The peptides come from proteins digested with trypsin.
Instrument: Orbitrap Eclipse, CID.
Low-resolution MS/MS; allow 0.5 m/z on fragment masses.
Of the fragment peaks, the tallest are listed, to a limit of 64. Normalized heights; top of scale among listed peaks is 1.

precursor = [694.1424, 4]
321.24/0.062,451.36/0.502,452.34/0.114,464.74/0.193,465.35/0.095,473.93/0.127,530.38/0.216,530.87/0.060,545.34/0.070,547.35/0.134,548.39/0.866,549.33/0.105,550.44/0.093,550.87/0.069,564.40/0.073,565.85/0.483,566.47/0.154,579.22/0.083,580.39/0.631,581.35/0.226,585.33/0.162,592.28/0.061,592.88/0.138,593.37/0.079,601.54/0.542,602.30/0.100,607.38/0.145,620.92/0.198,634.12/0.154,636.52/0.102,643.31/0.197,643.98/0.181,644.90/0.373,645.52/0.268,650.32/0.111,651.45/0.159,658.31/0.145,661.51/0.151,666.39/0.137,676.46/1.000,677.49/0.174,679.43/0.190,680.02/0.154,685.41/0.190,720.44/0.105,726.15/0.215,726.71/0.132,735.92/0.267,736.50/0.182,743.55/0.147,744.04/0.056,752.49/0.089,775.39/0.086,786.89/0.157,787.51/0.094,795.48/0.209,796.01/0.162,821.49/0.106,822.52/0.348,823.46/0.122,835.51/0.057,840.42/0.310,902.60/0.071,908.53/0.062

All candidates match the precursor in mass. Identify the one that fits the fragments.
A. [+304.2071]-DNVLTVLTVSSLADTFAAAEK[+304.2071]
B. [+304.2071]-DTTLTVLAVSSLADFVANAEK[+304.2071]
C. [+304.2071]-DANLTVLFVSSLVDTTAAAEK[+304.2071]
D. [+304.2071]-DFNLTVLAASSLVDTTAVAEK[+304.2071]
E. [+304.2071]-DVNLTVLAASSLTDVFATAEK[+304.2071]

The peptide is [+304.2071]-DVNLTVLAASSLTDVFATAEK[+304.2071] (E).

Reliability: 0.99
Annotation:
451.36  y1
452.34  y1 iso1
580.39  y2
581.35  y2 iso1
601.54  b9++
644.90  b10++
651.45  y3
743.55  y11++
752.49  y4
795.48  b13++
822.52  y13++
902.60  b15++